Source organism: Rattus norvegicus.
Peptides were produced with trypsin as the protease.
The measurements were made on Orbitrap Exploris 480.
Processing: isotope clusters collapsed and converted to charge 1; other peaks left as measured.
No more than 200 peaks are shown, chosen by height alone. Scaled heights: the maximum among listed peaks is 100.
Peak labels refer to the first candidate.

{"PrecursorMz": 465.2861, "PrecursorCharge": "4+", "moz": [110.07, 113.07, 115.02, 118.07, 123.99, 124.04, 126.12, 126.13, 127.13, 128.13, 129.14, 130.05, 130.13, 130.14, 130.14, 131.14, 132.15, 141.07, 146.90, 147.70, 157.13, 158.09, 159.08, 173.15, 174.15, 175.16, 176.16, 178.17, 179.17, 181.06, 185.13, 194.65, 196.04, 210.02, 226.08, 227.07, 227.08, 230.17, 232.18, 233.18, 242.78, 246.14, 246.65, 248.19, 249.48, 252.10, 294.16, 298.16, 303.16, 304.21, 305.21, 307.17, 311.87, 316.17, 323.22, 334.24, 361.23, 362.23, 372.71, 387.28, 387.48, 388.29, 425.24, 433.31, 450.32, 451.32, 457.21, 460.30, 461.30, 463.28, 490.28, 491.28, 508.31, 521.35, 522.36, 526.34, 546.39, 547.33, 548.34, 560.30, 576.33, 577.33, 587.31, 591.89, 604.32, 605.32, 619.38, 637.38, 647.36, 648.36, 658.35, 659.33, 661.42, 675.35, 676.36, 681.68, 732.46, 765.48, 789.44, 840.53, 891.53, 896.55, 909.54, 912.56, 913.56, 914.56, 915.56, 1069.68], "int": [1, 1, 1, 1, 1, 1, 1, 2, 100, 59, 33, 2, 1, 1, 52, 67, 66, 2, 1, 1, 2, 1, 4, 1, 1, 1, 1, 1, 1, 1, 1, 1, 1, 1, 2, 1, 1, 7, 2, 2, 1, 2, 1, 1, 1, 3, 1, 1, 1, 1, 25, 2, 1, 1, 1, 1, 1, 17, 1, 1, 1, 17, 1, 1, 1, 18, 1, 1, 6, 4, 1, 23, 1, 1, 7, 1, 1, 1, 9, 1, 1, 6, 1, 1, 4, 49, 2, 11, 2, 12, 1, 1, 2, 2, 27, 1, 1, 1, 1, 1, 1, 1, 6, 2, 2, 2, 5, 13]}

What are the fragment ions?
451.32 → y1 +K(+304.21)
522.36 → y2 +A
637.38 → y3 +D
1069.68 → y4 +K(+304.21)
591.89 → y5++ +L
362.23 → b1 +(+304.21)-G
491.28 → b2 +E
605.32 → b3 +N
676.36 → b4 +A
789.44 → b5 +L
433.31 → y1-H2O
619.38 → y3-H2O
526.34 → y4-H2O++
587.31 → b3-H2O
658.35 → b4-H2O
659.33 → b4-NH3
334.24 → a1
463.28 → a2
577.33 → a3
648.36 → a4
157.13 → AL-CO internal
185.13 → AL internal
546.39 → LK(+304.21) internal
548.34 → K(+304.21)D internal
661.42 → LK(+304.21)D internal
732.46 → ALK(+304.21)D internal
305.21 → tag ion
126.12 → reporter
126.13 → reporter
127.13 → reporter
128.13 → reporter
129.14 → reporter
130.13 → reporter
130.14 → reporter
130.14 → reporter
131.14 → reporter
132.15 → reporter

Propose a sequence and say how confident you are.
(+304.21)-GENALK(+304.21)DAK(+304.21)
ID confidence: almost certain

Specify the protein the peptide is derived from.
Keratin, type II cytoskeletal 1 (KRT1, P04264, Homo sapiens), residues 433 to 441.

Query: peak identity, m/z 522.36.
The peak at m/z 522.36 is assigned to y2, which represents the last 2 residues (AK), charge 1+.

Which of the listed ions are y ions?
y1, y2, y3, y4 and y5.